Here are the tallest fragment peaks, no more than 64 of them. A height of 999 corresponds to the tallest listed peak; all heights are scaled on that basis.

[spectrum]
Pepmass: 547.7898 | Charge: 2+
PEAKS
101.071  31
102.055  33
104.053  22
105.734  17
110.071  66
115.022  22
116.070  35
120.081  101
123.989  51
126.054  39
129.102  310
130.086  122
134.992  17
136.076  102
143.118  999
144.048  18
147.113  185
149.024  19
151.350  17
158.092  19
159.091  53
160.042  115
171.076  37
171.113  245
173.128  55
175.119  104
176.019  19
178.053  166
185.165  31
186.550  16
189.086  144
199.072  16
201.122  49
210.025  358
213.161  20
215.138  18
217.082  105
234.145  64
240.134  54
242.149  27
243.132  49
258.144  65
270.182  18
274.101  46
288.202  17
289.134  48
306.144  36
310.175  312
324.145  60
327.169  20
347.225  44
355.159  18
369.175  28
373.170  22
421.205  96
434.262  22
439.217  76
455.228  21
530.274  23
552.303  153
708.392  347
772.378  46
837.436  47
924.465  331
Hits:
1. GLSEGVLEYK, 0.99
Mods: none
Molecular formula: C49H79N11O17
Calculated mass: 1093.5655 Da
Cleavages seen: 7 of 9
Observed mass: 1093.565 Da
Residues whose order the peaks leave open: G1-L2, G5-V6
Fragment assignments: immonium E at 102.055; y1-H2O at 129.102; y1-NH3 at 130.086; immonium Y at 136.076; a2 at 143.118; y1 at 147.113; b2 at 171.113; internal-LS-CO at 173.128; internal-VL-CO at 185.165; internal-SE-CO at 189.086; internal-SE-H2O at 199.072; internal-LS at 201.122; internal-VL at 213.161; internal-LE-CO at 215.138; internal-SE at 217.082; b3-H2O at 240.134; internal-LE at 243.132; b3 at 258.144; internal-GVL at 270.182; internal-SEG at 274.101; y2 at 310.175; b4-H2O at 369.175; internal-SEGV at 373.170; y3-H2O at 421.205; y3 at 439.217; y4 at 552.303; y6 at 708.392; y7 at 837.436; y8 at 924.465

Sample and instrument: Peptides were produced with trypsin as the protease. Data acquired on Orbitrap Fusion. These are deconvoluted peaks, so an ion of higher charge, the precursor included, can appear at its 1+ m/z.